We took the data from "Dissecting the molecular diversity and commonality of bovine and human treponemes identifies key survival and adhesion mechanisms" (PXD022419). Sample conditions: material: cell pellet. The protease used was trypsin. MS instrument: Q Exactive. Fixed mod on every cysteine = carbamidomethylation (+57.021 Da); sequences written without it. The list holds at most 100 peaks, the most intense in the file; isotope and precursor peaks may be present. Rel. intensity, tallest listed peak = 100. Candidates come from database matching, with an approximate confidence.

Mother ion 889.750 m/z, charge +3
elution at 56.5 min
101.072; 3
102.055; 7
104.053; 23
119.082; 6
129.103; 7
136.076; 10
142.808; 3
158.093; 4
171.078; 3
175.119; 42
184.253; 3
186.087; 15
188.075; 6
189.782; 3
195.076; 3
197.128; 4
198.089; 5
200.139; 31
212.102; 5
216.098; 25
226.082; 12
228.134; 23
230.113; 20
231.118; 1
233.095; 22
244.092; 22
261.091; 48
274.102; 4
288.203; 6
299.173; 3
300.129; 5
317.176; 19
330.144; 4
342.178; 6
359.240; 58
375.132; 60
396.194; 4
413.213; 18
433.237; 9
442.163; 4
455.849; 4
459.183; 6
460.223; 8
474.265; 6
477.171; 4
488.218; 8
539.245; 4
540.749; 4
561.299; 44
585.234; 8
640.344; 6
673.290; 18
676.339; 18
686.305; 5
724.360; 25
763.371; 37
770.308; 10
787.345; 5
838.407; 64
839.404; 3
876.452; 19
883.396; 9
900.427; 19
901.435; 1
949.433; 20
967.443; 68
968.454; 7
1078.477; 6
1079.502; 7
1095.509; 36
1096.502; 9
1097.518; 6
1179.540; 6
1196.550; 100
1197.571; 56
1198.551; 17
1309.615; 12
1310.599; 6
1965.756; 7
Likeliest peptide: MENINANINTNEITQENYSDALR (prob. 99%)
Mods: none | Monoisotopic mass: 2666.2242 Da | Matched intensity: 78% | Bonds covered: 17 of 22 | Order not shown by the fragments: M1-E2, N5-A6, N9-E12
Peak assignments: 1196.55 is y10, 967.44 is y8, 838.41 is y7, 375.13 is b3, 359.24 is y3, 261.09 is b2, 561.30 is y5, 175.12 is y1, 1095.51 is y9, 200.14 is NI-CO internal, 216.10 is NT internal, 724.36 is y6, 104.05 is immonium M, 228.13 is NI internal, 233.10 is a2, 244.09 is EN internal, 949.43 is y8-H2O, 230.11 is TQ internal, 900.43 is b8, 673.29 is b6, 413.21 is NINA internal, 186.09 is NA internal, 1309.62 is y11, 226.08 is EN-H2O internal, 136.08 is immonium Y, 770.31 is b7-NH3, 883.40 is b8-NH3, 488.22 is b4, 585.23 is b5-NH3, 460.22 is a4, 968.45 is y8 isotope, 102.06 is immonium E, 459.18 is NTNE internal, 1179.54 is y10-NH3, 1078.48 is y9-NH3, 342.18 is NIN internal, 474.27 is y4, 288.20 is y2, 212.10 is TQ-H2O internal, 198.09 is NT-H2O internal, 787.35 is b7, 300.13 is NAN internal, 539.25 is y9-H2O++, 274.10 is SDA internal, 158.09 is y1-NH3, 299.17 is INA internal, 839.40 is y7 isotope, 101.07 is immonium Q, 231.12 is TQ internal isotope, 901.44 is b8 isotope